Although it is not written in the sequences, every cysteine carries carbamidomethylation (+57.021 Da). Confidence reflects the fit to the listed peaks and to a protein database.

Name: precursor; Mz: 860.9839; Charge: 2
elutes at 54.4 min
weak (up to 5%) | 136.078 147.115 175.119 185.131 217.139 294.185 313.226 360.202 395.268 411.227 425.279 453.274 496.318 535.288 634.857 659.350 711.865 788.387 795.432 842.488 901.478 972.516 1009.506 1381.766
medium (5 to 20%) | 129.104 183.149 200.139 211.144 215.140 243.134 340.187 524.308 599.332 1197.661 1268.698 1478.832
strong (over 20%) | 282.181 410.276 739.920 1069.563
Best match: IEPLAKPAIEAVEQGR [confident, 99%]
Modifications: none | Mass error: +0.8 ppm | Explained intensity: 91% | Bonds covered: 11 of 15 | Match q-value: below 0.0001 | Observed mass: 1719.953 Da
Peak labels: y1 = 175.119 | int(PL-CO) = 183.149 | int(AK) = 200.139 | int(PL) = 211.144 | a2 = 215.140 | b2 = 243.134 | int(PLA) = 282.181 | b3 = 340.187 | y3 = 360.202 | int(PLAK) = 410.276 | int(EPLA) = 411.227 | a4 = 425.279 | b4 = 453.274 | b5 = 524.308 | y10^2 = 535.288 | y11^2 = 599.332 | y12^2 = 634.857 | y6 = 659.350 | y14^2 = 739.920 | y7 = 788.387 | y15-H2O^2 = 795.432 | y8 = 901.478 | y9 = 972.516 | y10 = 1069.563 | y11 = 1197.661 | y12 = 1268.698 | y13 = 1381.766 | y14 = 1478.832

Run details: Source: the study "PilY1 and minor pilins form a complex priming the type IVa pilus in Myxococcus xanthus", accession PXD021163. Source species: Myxococcus xanthus DK 1622. Recorded for this sample: strain: DK1622 derivative. The proteins underwent trypsin digestion. Spectra were acquired on Q Exactive.